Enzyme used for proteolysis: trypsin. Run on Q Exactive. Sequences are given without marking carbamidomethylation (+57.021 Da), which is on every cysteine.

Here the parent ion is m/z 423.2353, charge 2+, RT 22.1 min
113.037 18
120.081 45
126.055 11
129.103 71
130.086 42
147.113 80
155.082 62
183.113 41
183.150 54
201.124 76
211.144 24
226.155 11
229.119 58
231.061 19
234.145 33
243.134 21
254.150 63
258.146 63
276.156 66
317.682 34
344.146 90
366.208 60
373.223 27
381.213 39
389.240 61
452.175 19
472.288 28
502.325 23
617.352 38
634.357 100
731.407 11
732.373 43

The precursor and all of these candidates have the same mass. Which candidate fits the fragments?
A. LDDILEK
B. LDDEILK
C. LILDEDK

A
Tally of matched b and y ions: 8 for A, 6 for B and 2 for C.

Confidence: confident
Peak assignments: {"129.103": "y1-H2O", "130.086": "y1-NH3", "147.113": "y1", "201.124": "a2", "229.119": "b2", "231.061": "int DD", "243.134": "int LE", "258.146": "y2-H2O", "276.156": "y2", "344.146": "b3", "389.240": "y3", "502.325": "y4", "617.352": "y5", "732.373": "y6"}